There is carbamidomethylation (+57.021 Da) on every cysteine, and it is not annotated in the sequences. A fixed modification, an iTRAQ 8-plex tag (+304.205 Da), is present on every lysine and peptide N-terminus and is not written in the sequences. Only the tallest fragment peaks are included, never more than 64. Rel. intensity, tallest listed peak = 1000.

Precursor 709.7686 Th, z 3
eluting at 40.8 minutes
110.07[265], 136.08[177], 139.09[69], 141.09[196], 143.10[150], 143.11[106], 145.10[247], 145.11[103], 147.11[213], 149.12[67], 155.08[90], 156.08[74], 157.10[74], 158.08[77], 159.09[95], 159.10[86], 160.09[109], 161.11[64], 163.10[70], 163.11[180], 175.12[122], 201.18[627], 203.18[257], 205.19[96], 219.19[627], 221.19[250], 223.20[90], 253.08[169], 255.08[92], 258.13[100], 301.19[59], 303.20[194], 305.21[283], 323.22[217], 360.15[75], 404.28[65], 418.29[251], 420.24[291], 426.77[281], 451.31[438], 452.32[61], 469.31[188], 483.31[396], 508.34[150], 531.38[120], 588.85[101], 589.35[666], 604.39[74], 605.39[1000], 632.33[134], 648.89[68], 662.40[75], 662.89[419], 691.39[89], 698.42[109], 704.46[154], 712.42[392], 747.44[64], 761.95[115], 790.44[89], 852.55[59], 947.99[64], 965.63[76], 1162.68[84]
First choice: DKIPDFVVPGK
How sure: 0.99
Other contenders: nothing close
Chemical formula: C78[13C]21H163N22[15N]3O25 | Calculated monoisotopic mass: 2126.2868 Da | Matched intensity: 39% | Neutral mass: 2126.284 Da | Order not shown by the fragments: P4-D5
Annotated peaks: 303.20 y_3++ | 360.15 internal-PDF | 420.24 b_1 | 426.77 b_2++ | 451.31 y_1 | 483.31 b_3++ | 508.34 y_2 | 589.35 b_5++ | 605.39 y_3 | 662.89 b_6++ | 704.46 y_4 | 712.42 b_7++ | 761.95 b_8++ | 1162.68 y_8

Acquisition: In terms of species, the sample is from Penaeus vannamei. Recorded for this sample: material: hepatopancreas; treatment: white spot syndrome virus infection; time: 12 h post infection. Proteins were digested with trypsin. The peptides were measured on Q Exactive HF.